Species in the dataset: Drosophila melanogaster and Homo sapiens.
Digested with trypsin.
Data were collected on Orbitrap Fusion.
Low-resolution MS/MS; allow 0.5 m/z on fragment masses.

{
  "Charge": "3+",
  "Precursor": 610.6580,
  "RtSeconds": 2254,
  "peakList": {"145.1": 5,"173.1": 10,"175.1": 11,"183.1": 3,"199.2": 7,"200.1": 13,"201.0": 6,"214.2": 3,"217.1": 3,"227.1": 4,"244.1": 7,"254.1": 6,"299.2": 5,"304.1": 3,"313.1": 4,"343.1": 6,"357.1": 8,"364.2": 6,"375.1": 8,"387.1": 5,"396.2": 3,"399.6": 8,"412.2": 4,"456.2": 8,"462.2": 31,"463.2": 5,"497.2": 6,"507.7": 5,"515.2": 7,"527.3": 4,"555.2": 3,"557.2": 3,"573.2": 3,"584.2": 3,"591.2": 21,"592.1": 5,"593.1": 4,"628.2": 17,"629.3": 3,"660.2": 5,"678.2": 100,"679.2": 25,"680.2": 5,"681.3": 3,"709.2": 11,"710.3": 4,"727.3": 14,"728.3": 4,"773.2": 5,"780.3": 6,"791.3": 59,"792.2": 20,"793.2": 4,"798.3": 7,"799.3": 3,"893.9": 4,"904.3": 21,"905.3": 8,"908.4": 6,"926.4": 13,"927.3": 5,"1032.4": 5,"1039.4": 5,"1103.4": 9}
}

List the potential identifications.
* ATVDQIVAQILSESAER | 99%

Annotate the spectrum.
678.2: y6
791.3: y7
462.2: y4
679.2: y6 13C
591.2: y5
904.3: y8
792.2: y7 13C
628.2: b6
727.3: b7
926.4: b9
175.1: y1
709.2: b7-H2O
173.1: b2
1103.4: y10
375.1: y3
399.6: b8(2+)
357.1: y3-H2O
905.3: y8 13C
244.1: a3
515.2: b5
798.3: b8
908.4: b9-H2O
497.2: b5-H2O
254.1: b3-H2O
660.2: y6-H2O
145.1: a2
1039.4: b10
1032.4: y9
463.2: y4 13C
387.1: b4
592.1: y5 13C
927.3: b9 13C
573.2: y5-H2O
629.3: b6 13C
799.3: b8 13C
304.1: y2

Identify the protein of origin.
Protein MBD-R2 (MBD-R2, Q9VGA4, Drosophila melanogaster), residues 127 to 143.

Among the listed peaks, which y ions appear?
y1, y2, y3, y4, y5, y6, y7, y8, y9 and y10.

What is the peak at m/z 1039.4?
m/z: 1039.4 | Ion: b10 | Description: the first 10 residues (ATVDQIVAQI), charge 1+

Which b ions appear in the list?
b2, b4, b5, b6, b7, b8, b9 and b10.